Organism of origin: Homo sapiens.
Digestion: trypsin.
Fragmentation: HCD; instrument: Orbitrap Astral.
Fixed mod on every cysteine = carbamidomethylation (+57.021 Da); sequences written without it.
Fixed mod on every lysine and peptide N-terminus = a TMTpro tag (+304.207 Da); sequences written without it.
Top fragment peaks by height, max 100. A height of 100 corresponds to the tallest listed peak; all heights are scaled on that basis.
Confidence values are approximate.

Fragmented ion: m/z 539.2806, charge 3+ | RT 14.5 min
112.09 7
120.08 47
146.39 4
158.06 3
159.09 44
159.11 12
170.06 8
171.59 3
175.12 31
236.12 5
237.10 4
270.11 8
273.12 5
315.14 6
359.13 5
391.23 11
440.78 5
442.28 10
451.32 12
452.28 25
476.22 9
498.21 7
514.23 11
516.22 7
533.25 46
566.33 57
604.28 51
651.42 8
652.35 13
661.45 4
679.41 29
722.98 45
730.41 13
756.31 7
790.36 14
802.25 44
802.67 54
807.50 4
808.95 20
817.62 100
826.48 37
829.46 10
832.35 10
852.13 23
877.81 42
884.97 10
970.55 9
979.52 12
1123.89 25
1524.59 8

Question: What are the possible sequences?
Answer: FNLFWAGWDR - near certain

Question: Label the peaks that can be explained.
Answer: {"566.33": "b2", "604.28": "y5", "120.08": "immonium F", "533.25": "y4", "159.09": "immonium W", "826.48": "b4", "175.12": "y1", "679.41": "b3", "452.28": "b1", "790.36": "y6", "476.22": "y3", "651.42": "a3", "516.22": "y4-NH3", "315.14": "internal-WAG", "359.13": "internal-GWD", "273.12": "y2-NH3"}

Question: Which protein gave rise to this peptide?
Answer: Protease 1 (P15636, Achromobacter lyticus), residues 332 to 341.

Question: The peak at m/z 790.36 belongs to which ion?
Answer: The peak at m/z 790.36 comes from y6, that is, the last 6 residues (WAGWDR), charge 1+.